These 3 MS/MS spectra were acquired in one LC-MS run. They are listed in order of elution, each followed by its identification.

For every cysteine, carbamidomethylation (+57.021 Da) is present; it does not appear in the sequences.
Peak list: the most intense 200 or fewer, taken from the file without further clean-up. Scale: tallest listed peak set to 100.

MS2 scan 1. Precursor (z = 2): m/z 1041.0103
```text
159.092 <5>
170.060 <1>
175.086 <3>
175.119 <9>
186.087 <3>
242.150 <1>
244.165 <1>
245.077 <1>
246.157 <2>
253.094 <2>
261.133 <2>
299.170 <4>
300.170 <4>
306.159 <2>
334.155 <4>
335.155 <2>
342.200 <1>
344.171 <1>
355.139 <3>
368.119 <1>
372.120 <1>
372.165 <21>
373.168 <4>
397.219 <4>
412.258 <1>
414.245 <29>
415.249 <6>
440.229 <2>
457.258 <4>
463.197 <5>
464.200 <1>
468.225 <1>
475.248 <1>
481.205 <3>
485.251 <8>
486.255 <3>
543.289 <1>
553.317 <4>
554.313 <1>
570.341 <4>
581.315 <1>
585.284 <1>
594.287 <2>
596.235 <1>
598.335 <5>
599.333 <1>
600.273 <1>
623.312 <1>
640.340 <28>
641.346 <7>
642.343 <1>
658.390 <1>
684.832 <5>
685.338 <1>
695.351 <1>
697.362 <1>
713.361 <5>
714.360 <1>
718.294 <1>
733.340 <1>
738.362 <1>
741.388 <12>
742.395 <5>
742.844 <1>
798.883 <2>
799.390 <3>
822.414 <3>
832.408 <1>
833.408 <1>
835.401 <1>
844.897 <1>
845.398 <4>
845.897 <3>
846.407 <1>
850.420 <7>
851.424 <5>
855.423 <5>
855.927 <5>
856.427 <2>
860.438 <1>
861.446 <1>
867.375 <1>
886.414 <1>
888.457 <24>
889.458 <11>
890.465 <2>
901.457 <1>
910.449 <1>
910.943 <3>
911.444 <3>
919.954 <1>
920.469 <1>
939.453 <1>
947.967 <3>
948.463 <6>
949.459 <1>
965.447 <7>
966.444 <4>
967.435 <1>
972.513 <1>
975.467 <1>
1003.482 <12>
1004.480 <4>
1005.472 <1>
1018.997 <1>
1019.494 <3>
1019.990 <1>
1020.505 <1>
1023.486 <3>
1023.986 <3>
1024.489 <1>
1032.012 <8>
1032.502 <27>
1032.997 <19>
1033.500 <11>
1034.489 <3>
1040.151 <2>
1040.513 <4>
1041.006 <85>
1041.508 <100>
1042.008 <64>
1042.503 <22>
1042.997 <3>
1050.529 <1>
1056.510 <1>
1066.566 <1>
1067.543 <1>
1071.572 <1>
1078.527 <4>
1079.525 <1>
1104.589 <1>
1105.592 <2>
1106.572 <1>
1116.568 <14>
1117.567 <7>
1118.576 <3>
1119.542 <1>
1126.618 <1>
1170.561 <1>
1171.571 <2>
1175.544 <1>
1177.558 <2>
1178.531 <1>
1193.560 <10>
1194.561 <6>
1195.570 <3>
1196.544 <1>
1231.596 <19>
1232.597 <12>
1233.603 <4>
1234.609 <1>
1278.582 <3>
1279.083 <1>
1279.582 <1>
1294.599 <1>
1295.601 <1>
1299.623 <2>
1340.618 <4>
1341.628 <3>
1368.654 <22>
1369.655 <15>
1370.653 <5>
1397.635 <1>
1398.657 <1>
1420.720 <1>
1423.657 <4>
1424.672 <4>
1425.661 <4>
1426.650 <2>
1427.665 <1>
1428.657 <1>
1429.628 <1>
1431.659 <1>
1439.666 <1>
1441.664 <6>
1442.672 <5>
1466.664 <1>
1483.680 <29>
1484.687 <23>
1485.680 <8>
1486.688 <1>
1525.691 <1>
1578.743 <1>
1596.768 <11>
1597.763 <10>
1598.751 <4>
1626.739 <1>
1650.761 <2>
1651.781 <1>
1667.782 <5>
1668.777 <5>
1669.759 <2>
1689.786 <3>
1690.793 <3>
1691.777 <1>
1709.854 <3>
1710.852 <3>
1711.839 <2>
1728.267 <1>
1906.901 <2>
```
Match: WGQLLDHDLDFTPEPAAR (99%)
Modifications: none; Error: +2.2 ppm; Matched intensity: 84%; Order not fixed by the main ion series: G2-Q3, P15-A16
Annotated peaks: parent(2+) iso1 at 1041.508; parent(2+) at 1041.006; parent(2+) iso2 at 1042.008; y4 at 414.245; y13 at 1483.680; y6 at 640.340; parent-NH3(2+) at 1032.502; y8 at 888.457; y13 iso1 at 1484.687; y12 at 1368.654; parent(2+) iso3 at 1042.503; b3 at 372.165; parent-NH3(2+) iso1 at 1032.997; y11 at 1231.596; y12 iso1 at 1369.655; y10 at 1116.568; y9 at 1003.482; y7 at 741.388; y11 iso1 at 1232.597; y14 at 1596.768; parent-NH3(2+) iso2 at 1033.500; y8 iso1 at 889.458; b10 at 1193.560; y14 iso1 at 1597.763; y1 at 175.119; b4 at 485.251; parent-H2O(2+) at 1032.012; y13 iso2 at 1485.680; b7 at 850.420; y10 iso1 at 1117.567; b8 at 965.447; y6 iso1 at 641.346; y17(2+) iso1 at 948.463; y4 iso1 at 415.249; b10 iso1 at 1194.561; b12 at 1441.664; b5 at 598.335; b14 at 1667.782; y15(2+) at 855.423; y15(2+) iso1 at 855.927; y7 iso1 at 742.395; b12 iso1 at 1442.672; y12(2+) at 684.832; b6 at 713.361; b14 iso1 at 1668.777; y12 iso2 at 1370.653; immonium W at 159.092; b7 iso1 at 851.424; a5 at 570.341; b8 iso1 at 966.444; y11 iso2 at 1233.603; y9 iso1 at 1004.480; y4-NH3 at 397.219; b9 at 1078.527; GQL internal at 299.170; a4 at 457.258; b12-H2O iso1 at 1424.672; b12-H2O at 1423.657; b11 at 1340.618; b3 iso1 at 373.168; b11 iso1 at 1341.628; b3-NH3 at 355.139; y16-NH3(2+) iso1 at 911.444; LDHD internal at 481.205; y17(2+) at 947.967; y16-NH3(2+) at 910.943; y15 at 1709.854; y15 iso1 at 1710.852; GQ internal at 186.087; b10 iso2 at 1195.570; y14(2+) iso1 at 799.390; y10 iso2 at 1118.576; b4 iso1 at 486.255; b17 at 1906.901; y15(2+) iso2 at 856.427; DH internal at 253.094; y14(2+) at 798.883; y8 iso2 at 890.465; y2 at 246.157; GQLL internal at 412.258; y16-H2O(2+) at 910.449; y12(2+) iso1 at 685.338; QL internal at 242.150; y5 at 543.289; b9 iso1 at 1079.525; y13-NH3 at 1466.664; b6 iso1 at 714.360; y13 iso3 at 1486.688; b4-NH3 at 468.225; y14-H2O at 1578.743; y13-H2O(2+) at 733.340; b10-H2O at 1175.544; LLD internal at 342.200; b6-H2O at 695.351; b7-H2O at 832.408; y11 iso3 at 1234.609; y17-NH3(2+) at 939.453; DHD internal at 368.119; y6-NH3 at 623.312; a3 at 344.171

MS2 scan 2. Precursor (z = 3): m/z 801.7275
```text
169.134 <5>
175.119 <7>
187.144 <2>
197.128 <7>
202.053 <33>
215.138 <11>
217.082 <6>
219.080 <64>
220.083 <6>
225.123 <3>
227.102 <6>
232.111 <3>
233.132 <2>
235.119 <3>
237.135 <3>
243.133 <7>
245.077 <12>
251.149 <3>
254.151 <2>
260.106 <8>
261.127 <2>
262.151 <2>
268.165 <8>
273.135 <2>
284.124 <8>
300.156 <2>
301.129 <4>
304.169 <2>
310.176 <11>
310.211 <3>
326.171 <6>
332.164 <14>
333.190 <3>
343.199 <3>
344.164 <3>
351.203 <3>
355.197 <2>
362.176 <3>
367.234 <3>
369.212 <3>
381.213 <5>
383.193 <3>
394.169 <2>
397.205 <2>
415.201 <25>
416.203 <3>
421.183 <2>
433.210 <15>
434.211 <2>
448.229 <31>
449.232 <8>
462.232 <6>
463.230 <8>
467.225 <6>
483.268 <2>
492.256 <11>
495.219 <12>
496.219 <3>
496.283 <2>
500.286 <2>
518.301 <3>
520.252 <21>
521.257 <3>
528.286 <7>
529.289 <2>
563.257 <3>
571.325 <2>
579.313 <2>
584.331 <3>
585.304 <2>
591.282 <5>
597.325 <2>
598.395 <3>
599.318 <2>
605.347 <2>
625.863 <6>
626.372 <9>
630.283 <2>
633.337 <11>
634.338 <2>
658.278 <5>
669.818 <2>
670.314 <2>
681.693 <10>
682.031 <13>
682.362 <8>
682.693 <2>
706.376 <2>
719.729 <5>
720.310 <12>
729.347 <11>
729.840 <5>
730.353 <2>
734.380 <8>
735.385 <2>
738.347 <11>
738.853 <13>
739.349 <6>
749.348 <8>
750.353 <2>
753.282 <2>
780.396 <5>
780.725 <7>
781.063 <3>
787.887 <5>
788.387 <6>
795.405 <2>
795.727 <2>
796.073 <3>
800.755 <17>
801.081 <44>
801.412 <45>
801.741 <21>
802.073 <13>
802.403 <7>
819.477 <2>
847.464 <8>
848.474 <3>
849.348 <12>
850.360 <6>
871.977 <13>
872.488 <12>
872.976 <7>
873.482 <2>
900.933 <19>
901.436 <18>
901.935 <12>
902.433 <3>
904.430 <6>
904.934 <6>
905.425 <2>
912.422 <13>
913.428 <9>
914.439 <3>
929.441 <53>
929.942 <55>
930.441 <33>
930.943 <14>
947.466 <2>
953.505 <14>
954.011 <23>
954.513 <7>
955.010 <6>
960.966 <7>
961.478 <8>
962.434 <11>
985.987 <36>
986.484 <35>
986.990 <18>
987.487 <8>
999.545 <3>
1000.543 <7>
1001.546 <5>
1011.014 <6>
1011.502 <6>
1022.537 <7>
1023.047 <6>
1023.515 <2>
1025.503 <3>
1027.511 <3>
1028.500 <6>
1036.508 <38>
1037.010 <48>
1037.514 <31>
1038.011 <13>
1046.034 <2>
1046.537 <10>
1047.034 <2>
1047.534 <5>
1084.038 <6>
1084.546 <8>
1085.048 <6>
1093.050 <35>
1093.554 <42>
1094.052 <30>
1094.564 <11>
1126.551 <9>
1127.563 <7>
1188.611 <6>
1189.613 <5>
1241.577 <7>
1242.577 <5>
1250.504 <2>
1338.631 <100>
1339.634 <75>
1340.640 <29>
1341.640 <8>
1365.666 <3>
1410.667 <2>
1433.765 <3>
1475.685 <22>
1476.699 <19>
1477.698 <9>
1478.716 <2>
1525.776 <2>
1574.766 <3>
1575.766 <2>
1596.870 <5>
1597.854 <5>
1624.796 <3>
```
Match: AM[Oxidation]LTLGPEVHPDTIYSVDWSR (99%)
Modifications: oxidation on M2; Error: +1.3 ppm; Matched intensity: 63%; Order not fixed by the main ion series: A1-M2, P7-E8, S16-V17
Annotated peaks: y11 at 1338.631; y11 iso1 at 1339.634; b2 at 219.080; y16(2+) iso1 at 929.942; y16(2+) at 929.441; y18(2+) iso1 at 1037.010; y19(2+) iso1 at 1093.554; y18(2+) at 1036.508; y17(2+) at 985.987; y19(2+) at 1093.050; y17(2+) iso1 at 986.484; y16(2+) iso2 at 930.441; y18(2+) iso2 at 1037.514; y3 at 448.229; y19(2+) iso2 at 1094.052; y11 iso2 at 1340.640; b4-H2O at 415.201; y12 at 1475.685; y15(2+) at 900.933; y12 iso1 at 1476.699; y17(2+) iso2 at 986.990; y15(2+) iso1 at 901.436; b4 at 433.210; b3 at 332.164; y16(2+) iso3 at 930.943; y18(2+) iso3 at 1038.011; y12(2+) iso1 at 738.853; y7 at 912.422; y15(2+) iso2 at 901.935; y12(2+) at 738.347; LT internal at 215.138; y12-H2O(2+) at 729.347; y9 at 1126.551; y7 iso1 at 913.428; y12 iso2 at 1477.698; y17(2+) iso3 at 987.487; y6 at 749.348; GPE internal at 284.124; y19-H2O(2+) iso1 at 1084.546; y11 iso3 at 1341.640; y3 iso1 at 449.232; b3-CH4SO at 268.165; PEVH internal at 463.230; parent-CH4SO(3+) iso1 at 780.725; y1 at 175.119; y9 iso1 at 1127.563; y10 at 1241.577; b5-H2O at 528.286; LT-H2O internal at 197.128; DT internal at 217.082; y12(2+) iso2 at 739.349; y19-H2O(2+) iso2 at 1085.048; y13(2+) iso1 at 788.387; PEV internal at 326.171; y19-H2O(2+) at 1084.038; PE internal at 227.102; b2 iso1 at 220.083; b10-CH4SO at 1001.546; y10 iso1 at 1242.577; y13(2+) at 787.887; parent-CH4SO(3+) at 780.396; M[Oxidation]LT-H2O internal at 344.164; y8 at 1025.503; y4 at 563.257; b4-CH4SO at 369.212; y15(2+) iso3 at 902.433; y18-H2O(2+) at 1027.511; b4-H2O iso1 at 416.203; HP internal at 235.119; y13 at 1574.766; M[Oxidation]LT internal at 362.176; parent-CH4SO(3+) iso2 at 781.063; y7 iso2 at 914.439; VH internal at 237.135; GPEV internal at 383.193; parent-H2O(3+) at 795.727; y13 iso1 at 1575.766; M[Oxidation]L-CO internal at 233.132; b6-H2O at 585.304; a3 at 304.169; y11(2+) iso1 at 670.314; LGPE internal at 397.205; y2 at 262.151; LT-CO internal at 187.144; y11(2+) at 669.818; y6 iso1 at 750.353; M[Oxidation]L internal at 261.127; b4 iso1 at 434.211; b5-H2O iso1 at 529.289

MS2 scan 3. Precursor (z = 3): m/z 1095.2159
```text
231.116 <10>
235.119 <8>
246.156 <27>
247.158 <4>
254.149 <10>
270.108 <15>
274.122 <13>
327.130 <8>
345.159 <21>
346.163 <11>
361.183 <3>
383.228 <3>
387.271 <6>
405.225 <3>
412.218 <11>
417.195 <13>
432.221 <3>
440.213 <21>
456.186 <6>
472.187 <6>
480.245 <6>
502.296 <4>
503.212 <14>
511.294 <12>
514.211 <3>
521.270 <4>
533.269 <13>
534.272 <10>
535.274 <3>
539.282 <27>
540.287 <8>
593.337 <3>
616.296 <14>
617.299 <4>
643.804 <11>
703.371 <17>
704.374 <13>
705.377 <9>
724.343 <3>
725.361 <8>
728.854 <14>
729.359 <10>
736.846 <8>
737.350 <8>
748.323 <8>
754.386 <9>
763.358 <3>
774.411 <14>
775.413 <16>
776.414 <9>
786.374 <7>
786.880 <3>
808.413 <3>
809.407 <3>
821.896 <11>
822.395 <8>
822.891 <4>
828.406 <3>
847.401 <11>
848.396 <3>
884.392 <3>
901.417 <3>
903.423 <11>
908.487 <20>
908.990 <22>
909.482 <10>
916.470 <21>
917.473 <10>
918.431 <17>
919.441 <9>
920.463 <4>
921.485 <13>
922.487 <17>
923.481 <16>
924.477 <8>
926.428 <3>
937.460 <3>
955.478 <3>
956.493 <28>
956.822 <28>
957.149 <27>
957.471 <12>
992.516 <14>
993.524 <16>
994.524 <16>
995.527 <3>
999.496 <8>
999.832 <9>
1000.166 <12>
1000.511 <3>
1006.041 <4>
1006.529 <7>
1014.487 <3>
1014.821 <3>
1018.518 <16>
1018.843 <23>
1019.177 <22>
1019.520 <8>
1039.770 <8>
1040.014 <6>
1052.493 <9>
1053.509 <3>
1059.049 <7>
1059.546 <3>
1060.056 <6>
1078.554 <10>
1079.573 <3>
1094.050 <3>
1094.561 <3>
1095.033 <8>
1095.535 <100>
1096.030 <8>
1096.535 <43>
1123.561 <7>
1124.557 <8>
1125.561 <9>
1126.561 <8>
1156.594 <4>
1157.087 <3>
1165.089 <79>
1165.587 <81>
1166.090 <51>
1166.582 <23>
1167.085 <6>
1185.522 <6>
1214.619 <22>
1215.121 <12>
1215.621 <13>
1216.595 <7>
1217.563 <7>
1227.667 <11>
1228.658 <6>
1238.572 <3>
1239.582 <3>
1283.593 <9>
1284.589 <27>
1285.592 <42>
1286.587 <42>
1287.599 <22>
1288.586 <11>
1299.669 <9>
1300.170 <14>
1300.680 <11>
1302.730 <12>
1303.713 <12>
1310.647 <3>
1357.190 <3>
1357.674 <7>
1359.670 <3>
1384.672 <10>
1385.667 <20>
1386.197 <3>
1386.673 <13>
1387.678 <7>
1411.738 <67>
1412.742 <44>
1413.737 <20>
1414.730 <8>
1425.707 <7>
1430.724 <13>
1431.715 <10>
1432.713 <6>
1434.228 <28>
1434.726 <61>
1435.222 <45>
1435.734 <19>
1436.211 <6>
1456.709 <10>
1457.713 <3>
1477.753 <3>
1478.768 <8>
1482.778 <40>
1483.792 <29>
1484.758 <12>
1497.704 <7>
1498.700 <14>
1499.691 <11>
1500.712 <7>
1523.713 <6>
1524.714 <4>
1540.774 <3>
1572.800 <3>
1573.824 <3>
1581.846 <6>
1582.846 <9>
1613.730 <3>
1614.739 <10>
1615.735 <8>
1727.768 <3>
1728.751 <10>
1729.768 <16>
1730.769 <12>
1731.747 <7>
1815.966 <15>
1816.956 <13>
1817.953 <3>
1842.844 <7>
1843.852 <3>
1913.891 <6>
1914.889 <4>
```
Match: MVWPGDGLVPDTAEPHVAPSPTLPSTEDVIR (99%)
Modifications: none; Error: +0.8 ppm; Matched intensity: 40%; Order not fixed by the main ion series: M1-V2, P4-G5, G7-L8, P10-D11, T12-E14, P15-H16, P19-S20, P21-L23, P24-E27, I30-R31
Annotated peaks: y22(2+) iso1 at 1165.587; y22(2+) at 1165.089; y13 at 1411.738; y28(2+) iso1 at 1434.726; y22(2+) iso2 at 1166.090; y28(2+) iso2 at 1435.222; y13 iso1 at 1412.742; y14 at 1482.778; y14 iso1 at 1483.792; y28(2+) at 1434.228; PGDGLV internal at 539.282; y22(2+) iso3 at 1166.582; y17(2+) iso1 at 908.990; y23(2+) at 1214.619; y8 at 916.470; PGDGL internal at 440.213; y13 iso2 at 1413.737; y17(2+) at 908.487; y28(2+) iso3 at 1435.734; y29(3+) at 1018.518; PGD internal at 270.108; y17 at 1815.966; y25(2+) iso1 at 1300.170; b29(2+) at 1498.700; y23(2+) iso2 at 1215.621; b3 at 417.195; y17 iso1 at 1816.956; y23(2+) iso1 at 1215.121; y25(2+) iso2 at 1300.680; y11 at 1227.667; b2 at 231.116; y8 iso1 at 917.473; y15 iso1 at 1582.846; y25(2+) at 1299.669; PGDGLV internal iso1 at 540.287; PGDG internal at 327.130; y13 iso3 at 1414.730; y28-NH3(2+) at 1425.707; y20(2+) at 1059.049; y20(2+) iso2 at 1060.056; y15 at 1581.846; WPGD internal at 456.186; y3 at 387.271; y4 at 502.296; b9-H2O at 937.460; y26(2+) at 1357.190; PDTAE internal at 514.211; y17 iso2 at 1817.953; b9 at 955.478; PHVA internal at 405.225; y20(2+) iso1 at 1059.546

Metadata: The sample under study is from Homo sapiens. Conditions of this sample: material: peripheral blood mononuclear cell nuclear extract; treatment: none (nuclear proteome); extract: nuclear extract, FASP digest; method: label-free, SAX fractionation; fraction: SAX pH 3. Ions fragmented via HCD.